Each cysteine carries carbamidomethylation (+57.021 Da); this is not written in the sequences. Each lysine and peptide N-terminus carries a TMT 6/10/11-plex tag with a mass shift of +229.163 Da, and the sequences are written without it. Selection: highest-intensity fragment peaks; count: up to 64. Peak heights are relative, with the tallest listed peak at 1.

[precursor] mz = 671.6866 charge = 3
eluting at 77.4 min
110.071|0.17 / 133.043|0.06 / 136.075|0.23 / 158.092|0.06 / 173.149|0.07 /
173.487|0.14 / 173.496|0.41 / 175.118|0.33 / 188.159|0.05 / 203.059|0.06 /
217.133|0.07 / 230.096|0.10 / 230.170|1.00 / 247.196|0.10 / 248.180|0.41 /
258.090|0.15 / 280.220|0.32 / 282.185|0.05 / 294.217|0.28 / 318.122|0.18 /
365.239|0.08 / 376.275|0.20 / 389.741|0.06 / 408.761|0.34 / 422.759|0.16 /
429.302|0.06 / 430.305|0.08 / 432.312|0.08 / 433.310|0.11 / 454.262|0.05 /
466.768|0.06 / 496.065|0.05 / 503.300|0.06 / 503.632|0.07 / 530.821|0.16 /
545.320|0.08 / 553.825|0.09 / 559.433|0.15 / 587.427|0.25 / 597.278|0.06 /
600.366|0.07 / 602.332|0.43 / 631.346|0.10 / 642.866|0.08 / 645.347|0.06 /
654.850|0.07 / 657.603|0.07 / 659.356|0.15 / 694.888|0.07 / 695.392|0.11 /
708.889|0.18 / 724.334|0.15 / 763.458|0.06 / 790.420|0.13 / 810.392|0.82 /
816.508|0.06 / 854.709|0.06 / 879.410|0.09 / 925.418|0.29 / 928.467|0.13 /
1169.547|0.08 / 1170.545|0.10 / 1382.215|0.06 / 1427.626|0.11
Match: KPCPFDGGVYVCR, 99%
PTMs: only the fixed ones
Formula: C84[13C]8H143N21[15N]2O23S2
Calculated monoisotopic mass: 2012.0378 Da
Mass error: +0.1 ppm
Share of listed intensity explained: 50%
Bond coverage: 8 of 12
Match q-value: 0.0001
Neutral mass: 2012.038 Da
What each peak is: whole tag 230.170, y7 810.392, b6++ 602.332, y1 175.118, y8 925.418, b1++ 294.217, b1 587.427, imm(Y) 136.075, b9++ 708.889, y2-NH3 318.122, b3++ 422.759, a1 559.433, b8++ 659.356, b10++ 790.420, y10 isotope 1170.545, y10 1169.547, a3 816.508, y1-NH3 158.092, y4 597.278, imm(C(cam)) 133.043

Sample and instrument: Organism(s): Sus scrofa domesticus. Experimental condition: strain: Large White; material: myocardial tissue. The protease used was trypsin. MS/MS on Orbitrap Fusion, fragmentation by HCD.